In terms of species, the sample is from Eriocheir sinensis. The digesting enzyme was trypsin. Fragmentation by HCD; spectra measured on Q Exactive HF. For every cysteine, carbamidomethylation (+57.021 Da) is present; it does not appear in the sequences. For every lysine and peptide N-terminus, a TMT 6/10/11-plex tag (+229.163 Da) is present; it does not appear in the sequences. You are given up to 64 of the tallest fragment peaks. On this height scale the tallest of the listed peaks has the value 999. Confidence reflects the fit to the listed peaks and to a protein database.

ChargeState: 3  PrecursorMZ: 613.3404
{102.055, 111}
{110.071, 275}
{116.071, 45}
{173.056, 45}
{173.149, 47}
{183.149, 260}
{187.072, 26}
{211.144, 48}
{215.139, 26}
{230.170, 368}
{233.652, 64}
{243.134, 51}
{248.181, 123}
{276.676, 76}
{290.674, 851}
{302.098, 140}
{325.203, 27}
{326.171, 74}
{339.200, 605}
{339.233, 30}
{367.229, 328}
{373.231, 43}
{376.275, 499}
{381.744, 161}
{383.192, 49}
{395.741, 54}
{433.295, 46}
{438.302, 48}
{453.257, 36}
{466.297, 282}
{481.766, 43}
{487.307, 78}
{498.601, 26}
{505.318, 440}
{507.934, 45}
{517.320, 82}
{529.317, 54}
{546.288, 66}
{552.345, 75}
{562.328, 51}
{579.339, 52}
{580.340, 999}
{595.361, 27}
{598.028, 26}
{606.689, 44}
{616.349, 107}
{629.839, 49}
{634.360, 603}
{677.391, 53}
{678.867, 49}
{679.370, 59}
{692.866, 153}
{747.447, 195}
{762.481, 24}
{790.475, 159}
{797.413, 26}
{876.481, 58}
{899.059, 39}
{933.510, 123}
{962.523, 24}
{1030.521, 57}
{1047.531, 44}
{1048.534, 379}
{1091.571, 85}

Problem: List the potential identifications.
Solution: HVNPLN[Deamidated]GEIEEK [99%]

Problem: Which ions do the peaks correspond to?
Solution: 376.275: y1; 505.318: y2; 634.360: y3; 747.447: y4; 876.481: y5; 933.510: y6; 1048.534: y7; 629.839: y9++; 367.229: b1; 466.297: b2; 233.652: b2++; 580.340: b3; 290.674: b3++; 677.391: b4; 339.200: b4++; 790.475: b5; 395.741: b5++; 453.257: b6++; 962.523: b7; 481.766: b7++; 1091.571: b8; 546.288: b8++; 487.307: y2-H2O; 616.349: y3-H2O; 1030.521: y7-H2O; 562.328: b3-H2O; 339.233: a1; 438.302: a2; 552.345: a3; 762.481: a5; 173.056: internal N[Deamidated]G; 183.149: internal PL-CO; 187.072: internal GE; 211.144: internal PL; 215.139: internal EI-CO; 243.134: internal EI; 302.098: internal N[Deamidated]GE; 326.171: internal PLN[Deamidated]; 383.192: internal PLN[Deamidated]G; 102.055: Imm-E; 110.071: Imm-H; 230.170: whole tag

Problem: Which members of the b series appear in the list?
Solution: b1, b2, b3, b4, b5, b6, b7 and b8.

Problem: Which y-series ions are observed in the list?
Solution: y1, y2, y3, y4, y5, y6, y7 and y9.